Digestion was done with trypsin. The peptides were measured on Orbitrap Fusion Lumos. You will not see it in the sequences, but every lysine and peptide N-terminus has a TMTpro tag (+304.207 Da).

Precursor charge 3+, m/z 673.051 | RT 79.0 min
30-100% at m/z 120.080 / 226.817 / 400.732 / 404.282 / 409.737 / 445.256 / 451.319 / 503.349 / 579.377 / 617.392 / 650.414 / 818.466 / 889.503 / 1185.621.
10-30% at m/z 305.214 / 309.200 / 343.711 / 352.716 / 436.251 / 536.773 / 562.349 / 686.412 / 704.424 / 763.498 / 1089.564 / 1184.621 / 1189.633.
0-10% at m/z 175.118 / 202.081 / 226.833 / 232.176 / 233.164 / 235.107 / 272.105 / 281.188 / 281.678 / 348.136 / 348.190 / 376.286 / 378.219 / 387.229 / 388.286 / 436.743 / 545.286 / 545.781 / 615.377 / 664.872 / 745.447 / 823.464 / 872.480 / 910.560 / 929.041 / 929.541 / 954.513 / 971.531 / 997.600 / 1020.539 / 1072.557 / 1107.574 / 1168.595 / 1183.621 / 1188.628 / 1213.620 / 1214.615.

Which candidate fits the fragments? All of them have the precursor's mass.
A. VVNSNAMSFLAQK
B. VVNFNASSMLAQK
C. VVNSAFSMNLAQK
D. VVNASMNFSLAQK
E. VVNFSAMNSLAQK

(A)
Matched b and y ion counts: 14 for A, 7 for B, 8 for C, 9 for D and 7 for E.

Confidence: almost certain
Peak identities: {"451.319": "y(1)", "579.377": "y(2)", "650.414": "y(3)", "763.498": "y(4)", "910.560": "y(5)", "997.600": "y(6)", "404.282": "b(1)", "503.349": "b(2)", "617.392": "b(3)", "704.424": "b(4)", "818.466": "b(5)", "889.503": "b(6)", "1020.539": "b(7)", "1107.574": "b(8)", "562.349": "y(2)-NH3", "281.678": "y(2)-NH3 2+", "686.412": "b(4)-H2O", "872.480": "b(6)-NH3", "1089.564": "b(8)-H2O", "376.286": "a(1)", "202.081": "internal NS", "235.107": "internal SF", "348.190": "internal SFL", "120.080": "imm. F", "305.214": "intact tag"}